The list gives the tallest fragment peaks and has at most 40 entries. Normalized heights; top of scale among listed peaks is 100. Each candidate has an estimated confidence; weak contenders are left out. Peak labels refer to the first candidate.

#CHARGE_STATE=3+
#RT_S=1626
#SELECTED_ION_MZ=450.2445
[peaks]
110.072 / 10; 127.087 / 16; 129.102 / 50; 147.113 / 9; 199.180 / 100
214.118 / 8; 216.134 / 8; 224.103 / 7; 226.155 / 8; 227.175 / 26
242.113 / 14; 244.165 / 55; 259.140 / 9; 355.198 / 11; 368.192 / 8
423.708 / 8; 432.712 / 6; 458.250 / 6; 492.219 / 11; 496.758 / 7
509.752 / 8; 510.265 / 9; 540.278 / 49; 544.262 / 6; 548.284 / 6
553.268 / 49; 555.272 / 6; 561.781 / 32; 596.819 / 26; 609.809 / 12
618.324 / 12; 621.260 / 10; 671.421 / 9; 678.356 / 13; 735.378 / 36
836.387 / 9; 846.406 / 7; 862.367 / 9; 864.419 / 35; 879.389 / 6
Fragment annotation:
y1: 147.113
y2: 244.165
y4: 510.265
y6: 678.356
y7: 735.378
y7 2+: 368.192
y8: 864.419
y8 2+: 432.712
y10 2+: 561.781
y11 2+: 618.324
b2: 227.175
y1-H2O: 129.102
y2-H2O: 226.155
y3-H2O: 355.198
y8-H2O: 846.406
y8-H2O 2+: 423.708
y9-NH3 2+: 509.752
y10-NH3 2+: 553.268
y11-NH3 2+: 609.809
a2: 199.180
internal SK[Carbamyl]: 259.140
immonium H: 110.072
Interpretation: LLSK[Carbamyl]EGPAHEPK [0.60]; or [Carbamyl]-LLSKEGPAHEPK [0.25]
The peaks do not settle the modification site.
Source protein: Double-stranded RNA-specific adenosine deaminase (ADAR, P55265)
Protein's organism: Homo sapiens
Measured neutral mass: 1347.712 Da

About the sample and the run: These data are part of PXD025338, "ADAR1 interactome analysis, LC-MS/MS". Sample from Homo sapiens. Recorded for this sample: strain: HEK-293T; material: cells. Digestion of the proteins employed trypsin. Instrument used: Q Exactive. Fragmentation used: HCD.